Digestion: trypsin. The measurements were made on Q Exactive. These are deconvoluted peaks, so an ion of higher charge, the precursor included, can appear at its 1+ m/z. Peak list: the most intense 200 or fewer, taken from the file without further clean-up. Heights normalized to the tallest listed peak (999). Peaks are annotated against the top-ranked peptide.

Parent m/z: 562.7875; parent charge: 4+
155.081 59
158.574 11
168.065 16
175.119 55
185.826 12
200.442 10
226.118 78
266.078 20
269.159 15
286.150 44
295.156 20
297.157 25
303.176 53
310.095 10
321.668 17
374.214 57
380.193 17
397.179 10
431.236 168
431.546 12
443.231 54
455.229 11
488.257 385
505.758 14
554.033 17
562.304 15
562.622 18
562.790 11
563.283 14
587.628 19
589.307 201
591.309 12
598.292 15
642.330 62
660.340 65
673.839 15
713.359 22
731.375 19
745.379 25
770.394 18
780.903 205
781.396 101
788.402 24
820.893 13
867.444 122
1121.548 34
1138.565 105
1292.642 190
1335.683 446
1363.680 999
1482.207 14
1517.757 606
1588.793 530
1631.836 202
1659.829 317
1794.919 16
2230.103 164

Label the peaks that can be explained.
175.119	y1
303.176	y3
374.214	y4
431.236	y5
488.257	y6
589.307	y7
295.156	y7 2+
660.340	y8
731.375	y9
788.402	y10
443.231	y11 2+
598.292	b5
505.758	b8 2+
1138.565	b9
380.193	b9 3+
1292.642	b11
431.546	b11 3+
1363.680	b12
455.229	b12 3+
1517.757	b14
1588.793	b15
1659.829	b16
587.628	b17 3+
286.150	y3-NH3
642.330	y8-H2O
321.668	y8-H2O 2+
713.359	y9-H2O
770.394	y10-H2O
867.444	y11-H2O
1121.548	b9-NH3
673.839	b12-NH3 2+
1335.683	a12
1631.836	a16
562.790	precursor 4+
155.081	internal PG
226.118	internal QP
297.157	internal APGA

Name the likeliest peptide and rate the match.
1. RPETNQQRQPGAPGAATGGAGAR (confident, 99%)

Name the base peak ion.
m/z 1363.680 is due to b12, that is, the first 12 residues (RPETNQQRQPGA), charge 1+.

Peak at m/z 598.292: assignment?
The signal at m/z 598.292 is annotated b5: the first 5 residues (RPETN), charge 1+.

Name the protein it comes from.
40S ribosomal protein S26 (NEMVEDRAFT_v1g177484, A7RG86), residues 104 to 126.

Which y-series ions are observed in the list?
y1, y3, y4, y5, y6, y7, y8, y9, y10 and y11.